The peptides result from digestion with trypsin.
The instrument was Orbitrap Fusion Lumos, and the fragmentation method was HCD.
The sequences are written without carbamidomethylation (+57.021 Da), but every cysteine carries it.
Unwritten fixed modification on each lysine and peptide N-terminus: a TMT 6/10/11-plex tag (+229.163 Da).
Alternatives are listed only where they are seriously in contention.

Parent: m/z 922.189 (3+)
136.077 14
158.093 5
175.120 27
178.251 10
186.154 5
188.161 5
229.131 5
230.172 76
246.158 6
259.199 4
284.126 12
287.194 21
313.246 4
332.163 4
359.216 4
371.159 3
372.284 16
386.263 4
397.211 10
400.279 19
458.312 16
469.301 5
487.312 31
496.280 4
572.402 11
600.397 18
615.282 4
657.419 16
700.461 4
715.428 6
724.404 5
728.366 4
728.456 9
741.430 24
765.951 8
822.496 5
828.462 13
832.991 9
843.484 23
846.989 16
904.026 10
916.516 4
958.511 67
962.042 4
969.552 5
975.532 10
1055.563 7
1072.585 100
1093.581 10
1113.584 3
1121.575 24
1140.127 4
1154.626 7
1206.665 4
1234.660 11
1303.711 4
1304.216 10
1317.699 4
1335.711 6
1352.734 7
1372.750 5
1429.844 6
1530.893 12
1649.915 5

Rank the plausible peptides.
1. GLSLGADDYITKPFSPGELVAR | 99%

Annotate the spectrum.
136.077: immonium Y | 158.093: y1-NH3+ | 175.120: y1+ | 229.131: y2-NH3+ | 230.172: cleaved tag | 246.158: y2+ | 259.199: a1+ | 284.126: internal-PGE | 287.194: b1+ | 332.163: internal-PFS | 371.159: internal-SPGE | 372.284: a2+ | 397.211: internal-PGEL | 400.279: b2+ | 458.312: y4+ | 469.301: b3-H2O+ | 487.312: b3+ | 496.280: internal-PGELV | 572.402: a4+ | 600.397: b4+ | 615.282: internal-PFSPGE | 657.419: b5+ | 700.461: a6+ | 715.428: y11++ | 724.404: y7-NH3+ | 728.456: b6+ | 741.430: y7+ | 765.951: y12++ | 822.496: y13++ | 828.462: y8+ | 843.484: b7+ | 846.989: b12++ | 904.026: y14++ | 916.516: precursor-NH3+++ | 958.511: b8+ | 975.532: y9+ | 1055.563: y10-NH3+ | 1072.585: y10+ | 1093.581: a9+ | 1121.575: b9+ | 1206.665: a10+ | 1234.660: b10+ | 1317.699: b11-H2O+ | 1335.711: b11+ | 1429.844: y11+ | 1530.893: y12+